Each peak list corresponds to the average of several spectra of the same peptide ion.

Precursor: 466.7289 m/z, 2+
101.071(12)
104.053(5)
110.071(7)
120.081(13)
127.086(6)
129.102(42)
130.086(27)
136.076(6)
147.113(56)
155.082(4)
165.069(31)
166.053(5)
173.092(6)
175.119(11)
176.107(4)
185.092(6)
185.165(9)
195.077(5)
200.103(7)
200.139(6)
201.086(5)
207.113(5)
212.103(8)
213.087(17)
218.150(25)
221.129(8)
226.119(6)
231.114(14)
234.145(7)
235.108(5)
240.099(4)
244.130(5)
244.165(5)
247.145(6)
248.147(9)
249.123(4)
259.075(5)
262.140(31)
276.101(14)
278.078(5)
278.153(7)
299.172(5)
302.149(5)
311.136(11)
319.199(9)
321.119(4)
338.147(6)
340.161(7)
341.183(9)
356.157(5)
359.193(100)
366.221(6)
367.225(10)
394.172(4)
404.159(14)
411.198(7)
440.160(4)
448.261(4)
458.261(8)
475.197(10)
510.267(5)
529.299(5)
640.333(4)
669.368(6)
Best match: M(ox)QQAVPDK
Confidence in the match: 99%
Monoisotopic mass: 931.4433 Da
Share of listed intensity explained: 58%
Protein: Quinolinate synthase (nadA, P11458)
Position in protein: 270-277
Organism: Escherichia coli
Order not fixed by the main ion series: M1-Q2
Fragment assignments: 101.071 -> immonium Q, 104.053 -> immonium M, 129.102 -> y1-18, 130.086 -> y1-17, 147.113 -> y1, 185.092 -> PD-28 internal, 200.103 -> QA internal, 212.103 -> b2-64, 213.087 -> PD internal, 244.130 -> y2-18, 259.075 -> b2-17, 262.140 -> y2, 276.101 -> b2, 299.172 -> QAV internal, 340.161 -> b3-64, 341.183 -> y3-18, 359.193 -> y3, 404.159 -> b3, 411.198 -> b4-64, 458.261 -> y4, 475.197 -> b4, 510.267 -> b5-64, 529.299 -> y5, 640.333 -> y6-17

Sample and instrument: Material from Escherichia coli was analysed. Fragmentation was done with HCD.